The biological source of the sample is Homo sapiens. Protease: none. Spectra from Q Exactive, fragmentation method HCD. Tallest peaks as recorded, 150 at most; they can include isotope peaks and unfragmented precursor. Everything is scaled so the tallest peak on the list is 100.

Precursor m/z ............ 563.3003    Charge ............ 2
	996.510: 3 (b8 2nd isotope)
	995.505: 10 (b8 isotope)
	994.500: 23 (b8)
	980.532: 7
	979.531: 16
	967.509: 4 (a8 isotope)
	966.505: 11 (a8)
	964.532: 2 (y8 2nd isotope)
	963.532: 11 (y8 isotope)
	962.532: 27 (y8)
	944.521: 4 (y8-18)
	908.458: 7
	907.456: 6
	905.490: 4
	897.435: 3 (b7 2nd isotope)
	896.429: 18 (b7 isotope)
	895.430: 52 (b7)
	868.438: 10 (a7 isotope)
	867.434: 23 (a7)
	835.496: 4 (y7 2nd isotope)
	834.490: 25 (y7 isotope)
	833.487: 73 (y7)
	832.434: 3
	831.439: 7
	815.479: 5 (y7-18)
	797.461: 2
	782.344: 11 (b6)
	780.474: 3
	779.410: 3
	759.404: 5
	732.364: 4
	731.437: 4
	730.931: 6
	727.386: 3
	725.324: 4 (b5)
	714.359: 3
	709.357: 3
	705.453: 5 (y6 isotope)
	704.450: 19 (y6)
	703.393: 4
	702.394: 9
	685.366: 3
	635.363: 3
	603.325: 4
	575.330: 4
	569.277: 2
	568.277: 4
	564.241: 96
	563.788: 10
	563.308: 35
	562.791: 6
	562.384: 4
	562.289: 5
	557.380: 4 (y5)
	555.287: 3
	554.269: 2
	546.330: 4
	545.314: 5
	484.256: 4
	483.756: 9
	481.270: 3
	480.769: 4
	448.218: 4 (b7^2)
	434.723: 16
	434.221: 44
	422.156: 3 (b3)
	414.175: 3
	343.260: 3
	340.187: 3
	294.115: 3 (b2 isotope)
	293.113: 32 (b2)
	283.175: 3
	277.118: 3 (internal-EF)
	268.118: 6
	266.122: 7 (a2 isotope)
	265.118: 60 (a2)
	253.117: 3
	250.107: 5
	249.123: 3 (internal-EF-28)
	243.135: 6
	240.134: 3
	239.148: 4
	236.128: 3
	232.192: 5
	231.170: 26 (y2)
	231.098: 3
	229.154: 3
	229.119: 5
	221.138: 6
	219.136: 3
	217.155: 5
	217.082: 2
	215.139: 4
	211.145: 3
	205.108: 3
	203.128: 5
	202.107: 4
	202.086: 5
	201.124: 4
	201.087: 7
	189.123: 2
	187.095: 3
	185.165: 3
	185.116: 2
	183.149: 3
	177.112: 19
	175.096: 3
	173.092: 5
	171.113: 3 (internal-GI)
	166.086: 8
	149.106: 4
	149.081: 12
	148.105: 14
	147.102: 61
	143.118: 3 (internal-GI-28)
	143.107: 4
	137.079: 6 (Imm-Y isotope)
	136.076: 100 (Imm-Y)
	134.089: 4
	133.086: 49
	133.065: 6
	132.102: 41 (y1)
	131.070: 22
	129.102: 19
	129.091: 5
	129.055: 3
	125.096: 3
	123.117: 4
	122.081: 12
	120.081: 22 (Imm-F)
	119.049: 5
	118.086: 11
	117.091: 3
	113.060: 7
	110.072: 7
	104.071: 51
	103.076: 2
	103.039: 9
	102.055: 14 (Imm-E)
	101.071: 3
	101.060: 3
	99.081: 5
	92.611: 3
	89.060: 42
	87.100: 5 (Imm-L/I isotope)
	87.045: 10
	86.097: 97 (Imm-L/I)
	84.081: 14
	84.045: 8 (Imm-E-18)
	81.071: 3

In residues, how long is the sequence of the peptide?
Its length is 9 residues.

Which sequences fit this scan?
YEEFRGIVL (confidence 99%)

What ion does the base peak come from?
You are looking at Imm-Y at m/z 136.076, which corresponds to the immonium ion of tyrosine.